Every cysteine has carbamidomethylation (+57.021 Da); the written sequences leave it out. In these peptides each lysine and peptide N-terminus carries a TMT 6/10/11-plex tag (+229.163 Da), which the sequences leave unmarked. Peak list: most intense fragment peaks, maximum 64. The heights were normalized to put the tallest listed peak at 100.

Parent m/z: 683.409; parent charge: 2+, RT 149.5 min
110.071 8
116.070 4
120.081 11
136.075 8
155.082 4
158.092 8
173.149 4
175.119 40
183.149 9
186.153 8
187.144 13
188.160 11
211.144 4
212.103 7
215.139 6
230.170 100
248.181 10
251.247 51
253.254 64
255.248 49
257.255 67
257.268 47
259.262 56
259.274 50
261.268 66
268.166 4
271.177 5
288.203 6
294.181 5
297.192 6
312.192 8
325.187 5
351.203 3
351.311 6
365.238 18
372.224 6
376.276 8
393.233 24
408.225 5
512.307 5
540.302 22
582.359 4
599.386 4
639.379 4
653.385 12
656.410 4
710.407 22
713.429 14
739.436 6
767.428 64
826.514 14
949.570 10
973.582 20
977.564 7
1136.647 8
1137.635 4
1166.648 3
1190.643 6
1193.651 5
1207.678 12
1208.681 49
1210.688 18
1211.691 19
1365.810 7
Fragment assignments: y1 +R (175.12); y2 +L (288.20); y5 +PLT (599.39); y6 +G (656.41); y7 +G (713.43); y8 +L (826.51); y9 +F (973.58); b1 +Y (393.23); b2 +F (540.30); b3 +L (653.39); b4 +G (710.41); b5 +G (767.43); b7 +PL (977.56); y1-NH3 (158.09); y2-NH3 (271.18); y3-NH3 (372.22); y5-NH3 (582.36); y6-NH3 (639.38); a1 (365.24); a2 (512.31); a5 (739.44); a7 (949.57); parent (1365.81); GGP internal (212.10); GPL internal (268.17); PLT-H2O internal (294.18); PLT internal (312.19); LGGP internal (325.19); imm. F (120.08); imm. Y (136.08); cleaved tag (230.17)
Sequence: YFLGGPLTLR
Confidence: 0.99
PTMs: only the fixed ones
Chemical formula: C63[13C]4H105N14[15N]O15
Calculated mass: 1364.8019 Da
Matched intensity: 41%
Bond coverage: 8 of 9
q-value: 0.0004
Source protein: Outer membrane protein insertion porin family (MGAL_10B019487, A0A8B6BL78)
Position in protein: 192-201
Protein's organism: Mytilus galloprovincialis

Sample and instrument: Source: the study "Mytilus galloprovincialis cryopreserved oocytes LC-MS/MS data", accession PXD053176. The sample derives from Mytilus galloprovincialis. The study tests how two cryoprotectants, dimethyl sulfoxide and ethylene glycol, affect Mediterranean mussel oocytes, either alone with flash freezing or followed by monitored slow freezing, against seawater controls. Oocytes from four females were split into five treatments. The 20 samples were TMT-labelled and pooled, so each run holds a mix of conditions. The sample: material: oocytes; multiplexed conditions: seawater control, DMSO 1.5 M, ethylene glycol 1.5 M, each cryoprotectant with flash freezing or monitored slow freezing; fraction: 8. Enzymatic digestion was performed using trypsin. Measurements were performed with LTQ Orbitrap Elite as the instrument.